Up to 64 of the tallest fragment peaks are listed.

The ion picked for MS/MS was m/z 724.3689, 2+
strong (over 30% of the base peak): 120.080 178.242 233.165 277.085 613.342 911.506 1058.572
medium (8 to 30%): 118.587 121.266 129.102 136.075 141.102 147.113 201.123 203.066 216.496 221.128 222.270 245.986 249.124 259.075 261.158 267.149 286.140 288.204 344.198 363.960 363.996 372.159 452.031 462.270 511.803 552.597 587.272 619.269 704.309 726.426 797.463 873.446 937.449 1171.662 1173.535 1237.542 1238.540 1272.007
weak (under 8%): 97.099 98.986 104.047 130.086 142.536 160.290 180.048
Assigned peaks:
  288.204 y2
  613.342 y5
  726.426 y6
  797.463 y7
  911.506 y8
  1058.572 y9
  1171.662 y10
  277.085 b2
  259.075 b2-18
  372.159 b3-18
  704.309 b6-18
  233.165 int IF-28
  261.158 int IF
  120.080 immonium F
Sequences that fit: {"EM[+15.9949]IFNAIPNNLR": "99%"}
Mods: oxidation on M2; Chemical formula: C63H102N18O19S; Calculated mass: 1446.7289 Da; Bond coverage: 7 of 11; Measured neutral mass: 1446.723 Da; Order taken from the database: E1-M2, P8-N10, L11-R12

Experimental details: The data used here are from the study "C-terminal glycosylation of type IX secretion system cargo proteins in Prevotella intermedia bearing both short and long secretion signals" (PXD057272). The sample was taken from Prevotella intermedia ATCC 25611 = DSM 20706. Proteins were digested with trypsin. Source instrument: Orbitrap Fusion Lumos.